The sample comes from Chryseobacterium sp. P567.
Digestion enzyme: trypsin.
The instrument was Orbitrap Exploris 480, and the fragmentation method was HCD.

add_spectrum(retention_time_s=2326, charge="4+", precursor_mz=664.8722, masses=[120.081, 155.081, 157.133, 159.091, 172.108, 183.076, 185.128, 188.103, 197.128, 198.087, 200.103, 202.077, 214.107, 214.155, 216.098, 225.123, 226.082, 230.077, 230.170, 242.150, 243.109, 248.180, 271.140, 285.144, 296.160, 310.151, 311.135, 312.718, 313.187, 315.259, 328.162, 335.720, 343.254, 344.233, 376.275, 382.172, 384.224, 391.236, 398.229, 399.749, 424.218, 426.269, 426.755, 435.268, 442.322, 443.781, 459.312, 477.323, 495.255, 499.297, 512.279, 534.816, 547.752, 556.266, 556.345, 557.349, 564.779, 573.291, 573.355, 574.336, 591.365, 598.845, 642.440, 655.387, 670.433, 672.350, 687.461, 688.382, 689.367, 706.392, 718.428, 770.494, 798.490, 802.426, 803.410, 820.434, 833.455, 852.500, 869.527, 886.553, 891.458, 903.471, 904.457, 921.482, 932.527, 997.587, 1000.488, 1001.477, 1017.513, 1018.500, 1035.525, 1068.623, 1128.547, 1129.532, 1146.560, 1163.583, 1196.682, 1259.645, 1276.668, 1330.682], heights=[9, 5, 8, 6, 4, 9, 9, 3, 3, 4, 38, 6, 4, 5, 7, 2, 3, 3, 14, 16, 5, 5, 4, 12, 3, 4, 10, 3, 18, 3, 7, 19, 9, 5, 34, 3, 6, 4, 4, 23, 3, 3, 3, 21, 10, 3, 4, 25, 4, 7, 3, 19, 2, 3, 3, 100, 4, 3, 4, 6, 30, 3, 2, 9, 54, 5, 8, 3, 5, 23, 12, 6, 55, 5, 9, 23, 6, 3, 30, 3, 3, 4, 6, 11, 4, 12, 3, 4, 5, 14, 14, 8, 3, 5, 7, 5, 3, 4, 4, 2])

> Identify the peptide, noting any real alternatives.
[TMT6plex]-IVDLQAQAQLALQNTNDNTK[TMT6plex] (0.99)

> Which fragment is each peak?
b3 (557.349), b5 (798.490), b4 (670.433), int(QA) (200.103), y1 (376.275), b6 (869.527), y3 (591.365), y2 (477.323), y5 (820.434), y4 (706.392), int(LQA) (313.187), int(LQ) (242.150), y7 (1035.525), y7-NH3 (1018.500), whole tag (230.170), b7 (997.587), y6 (921.482), b2 (442.322), int(LA) (185.128), y5-NH3 (803.410), b1 (343.254), int(LA-CO) (157.133), b8 (1068.623), y8-NH3 (1146.560), int(QAQ) (328.162), int(NT) (216.098), y3-NH3 (574.336), a5 (770.494), y6-NH3 (904.457), int(AQLA) (384.224), y7-H2O (1017.513), y8 (1163.583), int(QN) (243.109), y5-H2O (802.426), y4-NH3 (689.367), int(LQ-CO) (214.155), int(AQA) (271.140), y3-H2O (573.355), int(QA-CO) (172.108), y9 (1276.668), y2-H2O (459.312), y9-NH3 (1259.645), int(NT-H2O) (198.087), y6-H2O (903.471), b9 (1196.682), y4-H2O (688.382), y8-H2O^2 (573.291), int(QLAL) (426.269), int(ND) (230.077), a1 (315.259), int(NT-CO) (188.103), b6-NH3 (852.500), y10-NH3 (1330.682), a4 (642.440)